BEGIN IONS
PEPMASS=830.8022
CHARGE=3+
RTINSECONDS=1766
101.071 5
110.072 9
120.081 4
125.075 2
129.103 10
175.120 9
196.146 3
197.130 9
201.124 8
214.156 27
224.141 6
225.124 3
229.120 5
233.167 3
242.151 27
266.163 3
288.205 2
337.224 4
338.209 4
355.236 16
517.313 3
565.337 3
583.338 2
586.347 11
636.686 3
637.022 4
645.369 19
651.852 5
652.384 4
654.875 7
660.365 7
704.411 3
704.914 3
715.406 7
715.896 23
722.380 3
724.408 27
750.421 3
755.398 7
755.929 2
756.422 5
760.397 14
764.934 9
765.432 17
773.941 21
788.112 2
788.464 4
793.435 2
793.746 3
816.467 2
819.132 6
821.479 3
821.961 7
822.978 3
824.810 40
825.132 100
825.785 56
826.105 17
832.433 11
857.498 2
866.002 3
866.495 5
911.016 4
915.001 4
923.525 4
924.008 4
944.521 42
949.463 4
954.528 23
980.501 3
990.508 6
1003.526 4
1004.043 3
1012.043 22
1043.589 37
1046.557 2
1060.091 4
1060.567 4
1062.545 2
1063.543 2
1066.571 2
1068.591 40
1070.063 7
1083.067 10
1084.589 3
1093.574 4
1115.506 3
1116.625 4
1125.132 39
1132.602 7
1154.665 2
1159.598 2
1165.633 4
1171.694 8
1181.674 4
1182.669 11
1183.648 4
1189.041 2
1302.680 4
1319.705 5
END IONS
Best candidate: QLILDSGAREVHKVLADQTQIR (99%)
Modified residues: none; Chemical formula: C107H184N34O34; Calculated mass: 2489.3714 Da; Backbone bonds with an ion: 15 of 21; Order taken from the database: D5-S6, G7-E10, L15-A16, T19-Q20
Ion assignments: 101.071 -> a1, 110.072 -> imm. H, 175.120 -> y1, 201.124 -> internal-LD-CO, 214.156 -> a2, 224.141 -> b2-H2O, 225.124 -> b2-NH3, 229.120 -> internal-LD, 242.151 -> b2, 266.163 -> internal-HK, 288.205 -> y2, 337.224 -> b3-H2O, 338.209 -> b3-NH3, 355.236 -> b3, 517.313 -> y4, 565.337 -> b5-H2O, 586.347 -> y10(2+), 645.369 -> y5, 651.852 -> b12-NH3(2+), 654.875 -> y11(2+), 660.365 -> b12(2+), 704.411 -> y12(2+), 704.914 -> y12(2+) M+1, 715.406 -> b13-H2O(2+), 715.896 -> b13-NH3(2+), 724.408 -> b13(2+), 750.421 -> y20(3+), 760.397 -> y6, 764.934 -> b14-H2O(2+), 765.432 -> b14-NH3(2+), 773.941 -> b14(2+), 788.112 -> y21(3+), 821.479 -> b15-H2O(2+), 821.961 -> b15-NH3(2+), 824.810 -> p-H2O(3+), 825.132 -> p-NH3(3+), 857.498 -> b16-NH3(2+), 866.002 -> b16(2+), 911.016 -> y16(2+), 915.001 -> b17-NH3(2+), 923.525 -> b17(2+), 944.521 -> y8, 1003.526 -> y18-NH3(2+), 1012.043 -> y18(2+), 1043.589 -> y9, 1066.571 -> b10-NH3, 1068.591 -> y19(2+), 1093.574 -> b20-NH3(2+), 1116.625 -> y20-NH3(2+), 1125.132 -> y20(2+), 1154.665 -> y10-NH3, 1165.633 -> b11-NH3, 1171.694 -> y10, 1181.674 -> y21(2+), 1182.669 -> b11, 1302.680 -> b12-NH3, 1319.705 -> b12

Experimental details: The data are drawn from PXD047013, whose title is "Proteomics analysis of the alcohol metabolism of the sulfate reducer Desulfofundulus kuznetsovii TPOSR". Species: Desulfofundulus sp. TPOSR. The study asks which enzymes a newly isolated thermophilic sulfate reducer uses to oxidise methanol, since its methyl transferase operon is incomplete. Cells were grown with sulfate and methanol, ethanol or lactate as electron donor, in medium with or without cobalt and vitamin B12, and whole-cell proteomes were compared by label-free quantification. For digestion, trypsin was used. Instrument: Orbitrap Exploris 480; fragmentation: HCD.